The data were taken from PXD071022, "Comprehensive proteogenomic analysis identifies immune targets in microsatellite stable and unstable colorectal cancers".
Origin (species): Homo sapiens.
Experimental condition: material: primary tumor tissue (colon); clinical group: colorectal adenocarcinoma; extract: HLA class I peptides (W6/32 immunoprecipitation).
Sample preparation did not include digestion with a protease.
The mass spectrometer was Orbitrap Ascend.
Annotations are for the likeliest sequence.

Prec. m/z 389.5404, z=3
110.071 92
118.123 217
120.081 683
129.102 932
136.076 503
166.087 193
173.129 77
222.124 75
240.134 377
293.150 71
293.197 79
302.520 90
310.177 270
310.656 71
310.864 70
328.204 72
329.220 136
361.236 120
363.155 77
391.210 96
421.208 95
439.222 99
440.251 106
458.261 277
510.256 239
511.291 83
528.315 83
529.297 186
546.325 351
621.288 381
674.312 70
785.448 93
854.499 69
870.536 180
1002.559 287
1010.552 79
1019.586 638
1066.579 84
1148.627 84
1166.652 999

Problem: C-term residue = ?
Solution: Tyrosine (Y)

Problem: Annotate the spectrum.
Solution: 310.177 y2 +KY, 439.222 y3 +E, 510.256 y4 +A, 329.220 b3 +KSL, 458.261 b4 +E, 529.297 b5 +A, 293.150 y2-NH3, 421.208 y3-H2O, 621.288 y5-NH3, 310.656 y5-H2O++, 440.251 b4-H2O, 511.291 b5-H2O, 136.076 imm Y

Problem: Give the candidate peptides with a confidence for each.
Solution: KSLEAQAEKY
Reliability: 99%

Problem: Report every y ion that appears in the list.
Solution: y2, y3 and y4.

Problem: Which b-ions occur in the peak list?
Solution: b3, b4 and b5.

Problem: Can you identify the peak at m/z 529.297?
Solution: The signal at m/z 529.297 corresponds to b5, namely the first 5 residues (KSLEA), charge 1+.

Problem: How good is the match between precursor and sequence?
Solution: With a calculated m/z of 389.5399, the error comes to +1.3 ppm.